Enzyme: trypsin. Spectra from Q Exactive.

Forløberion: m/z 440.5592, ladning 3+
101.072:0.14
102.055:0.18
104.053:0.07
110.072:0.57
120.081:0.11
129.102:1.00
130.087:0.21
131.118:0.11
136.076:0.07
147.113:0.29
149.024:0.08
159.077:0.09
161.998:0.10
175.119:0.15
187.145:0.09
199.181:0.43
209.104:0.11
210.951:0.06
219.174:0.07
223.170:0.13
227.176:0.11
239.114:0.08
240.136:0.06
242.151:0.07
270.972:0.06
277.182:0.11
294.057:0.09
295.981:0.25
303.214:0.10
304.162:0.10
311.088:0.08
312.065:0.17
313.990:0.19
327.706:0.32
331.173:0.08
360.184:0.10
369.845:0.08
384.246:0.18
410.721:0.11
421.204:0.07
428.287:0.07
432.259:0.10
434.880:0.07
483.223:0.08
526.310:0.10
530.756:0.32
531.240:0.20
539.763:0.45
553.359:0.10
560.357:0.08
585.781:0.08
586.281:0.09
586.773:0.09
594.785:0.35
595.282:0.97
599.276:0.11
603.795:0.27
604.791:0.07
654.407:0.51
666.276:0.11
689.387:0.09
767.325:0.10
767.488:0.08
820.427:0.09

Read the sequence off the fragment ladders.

The precursor m/z of 440.5592 at charge 3+ translates to a neutral mass of 1318.656 Da.

Stepping through the y ions from the C-terminus, beginning from water plus a proton (19.018):
y1 147.113: +128.095 = K
y2 303.214: +156.101 = R
y3 432.259: +129.045 = E
y4 560.357: +128.098 = K
y5 689.387: +129.030 = E
y6 820.427: +131.040 = M
MH+ exceeds the last y ion by 499.24, corresponding to a gap of unknown composition

The steps fix (499.24 Da)MEKERK, where a mass stands for residues that they leave open.

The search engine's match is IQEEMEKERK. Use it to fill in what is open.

IQEE weighs 499.228, for the gap of 499.24.
Whole peptide: calculated 1318.655 Da, measured 1318.656.

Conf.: firm
Marked peaks:
101.072,immonium Q
102.055,immonium E
104.053,immonium M
129.102,y(1)-H2O
130.087,y(1)-NH3
147.113,y(1)
242.151,b(2)
303.214,y(2)
410.721,y(6)²⁺
432.259,y(3)
434.880,parent-NH3³⁺
530.756,y(8)-H2O²⁺
531.240,y(8)-NH3²⁺
539.763,y(8)²⁺
560.357,y(4)
594.785,y(9)-H2O²⁺
595.282,y(9)-NH3²⁺
603.795,y(9)²⁺
689.387,y(5)
820.427,y(6)